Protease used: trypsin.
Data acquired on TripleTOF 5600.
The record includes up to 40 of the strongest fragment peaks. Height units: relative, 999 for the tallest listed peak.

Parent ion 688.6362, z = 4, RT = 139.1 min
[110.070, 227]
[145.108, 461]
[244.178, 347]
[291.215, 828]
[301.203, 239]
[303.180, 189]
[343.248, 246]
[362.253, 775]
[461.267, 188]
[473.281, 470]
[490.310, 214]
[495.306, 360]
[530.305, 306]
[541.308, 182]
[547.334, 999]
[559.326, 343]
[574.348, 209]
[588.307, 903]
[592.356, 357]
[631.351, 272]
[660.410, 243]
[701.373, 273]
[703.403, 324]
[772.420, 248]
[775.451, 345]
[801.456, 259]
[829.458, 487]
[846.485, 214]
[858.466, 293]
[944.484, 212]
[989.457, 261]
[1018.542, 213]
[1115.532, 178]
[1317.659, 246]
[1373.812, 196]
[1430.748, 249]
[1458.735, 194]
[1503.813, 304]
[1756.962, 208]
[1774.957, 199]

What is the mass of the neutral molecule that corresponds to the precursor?
2750.516 Da [(m/z − 1.00728) × 4].

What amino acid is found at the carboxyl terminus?
That is lysine (K).

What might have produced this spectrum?
[+144.1021]-VVSEEIGMK[+144.1021]LESTTLADLGQAK[+144.1021] (0.99)

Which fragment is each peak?
ion	m/z
intact tag	145.11
b_1	244.18
y_1	291.22
b_2	343.25
y_2	362.25
internal-GMK[+144.1021]	461.27
y_3-NH3	473.28
y_3	490.31
y_4-NH3	530.31
b_4-H2O	541.31
y_4	547.33
b_4	559.33
internal-IGMK[+144.1021]	574.35
b_9++	631.35
y_5	660.41
y_6	775.45
b_6	801.46
y_7-NH3	829.46
y_7	846.49
b_7	858.47
b_11	1503.81
b_14-H2O	1774.96

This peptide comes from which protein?
Chaperonin GroEL (groEL, B5EN19), residues 300 to 321.